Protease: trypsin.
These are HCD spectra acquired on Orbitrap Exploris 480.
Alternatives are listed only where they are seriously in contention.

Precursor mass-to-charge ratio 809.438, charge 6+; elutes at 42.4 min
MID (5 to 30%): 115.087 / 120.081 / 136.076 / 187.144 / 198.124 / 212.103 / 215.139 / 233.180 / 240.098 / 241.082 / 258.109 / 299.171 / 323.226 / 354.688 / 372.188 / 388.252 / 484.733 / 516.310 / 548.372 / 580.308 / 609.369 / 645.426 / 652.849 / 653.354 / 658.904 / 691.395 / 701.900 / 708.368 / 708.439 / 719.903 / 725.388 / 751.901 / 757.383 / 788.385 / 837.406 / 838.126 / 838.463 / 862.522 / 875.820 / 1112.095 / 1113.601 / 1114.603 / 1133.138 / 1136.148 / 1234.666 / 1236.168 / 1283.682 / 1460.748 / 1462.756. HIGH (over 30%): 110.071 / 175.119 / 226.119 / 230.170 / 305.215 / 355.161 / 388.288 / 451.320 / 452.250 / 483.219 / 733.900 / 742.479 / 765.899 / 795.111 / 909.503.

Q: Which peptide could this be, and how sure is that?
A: (+304.21)-M(+15.99)QQENM(+15.99)K(+304.21)PQEQLTLEPYERDHAVVVGVYRPPPK(+304.21)
Probability correct: 99%

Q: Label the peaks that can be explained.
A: 451.320 = y1 | 548.372 = y2 | 645.426 = y3 | 742.479 = y4 | 609.369 = y8²⁺ | 658.904 = y9²⁺ | 708.439 = y10²⁺ | 795.111 = y18³⁺ | 838.126 = y19³⁺ | 875.820 = y20³⁺ | 909.503 = y21³⁺ | 452.250 = b1 | 580.308 = b2 | 708.368 = b3 | 837.406 = b4 | 765.899 = b7²⁺ | 516.310 = b2-CH4SO | 757.383 = b7-NH3²⁺ | 355.161 = internal PQE | 483.219 = internal PQEQ | 110.071 = imm(H) | 136.076 = imm(Y) | 305.215 = intact tag | 838.463 = y19³⁺ 13C

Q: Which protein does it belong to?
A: rRNA 2'-O-methyltransferase fibrillarin (FBL, P22087), residues 286 to 318.

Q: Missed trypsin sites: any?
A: Cleavage was missed after R19, for a total of 1.

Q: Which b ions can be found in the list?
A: b1, b2, b3, b4 and b7.

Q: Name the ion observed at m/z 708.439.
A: The peak at m/z 708.439 is assigned to y10²⁺, which represents the last 10 residues (VVGVYRPPPK), charge 2+.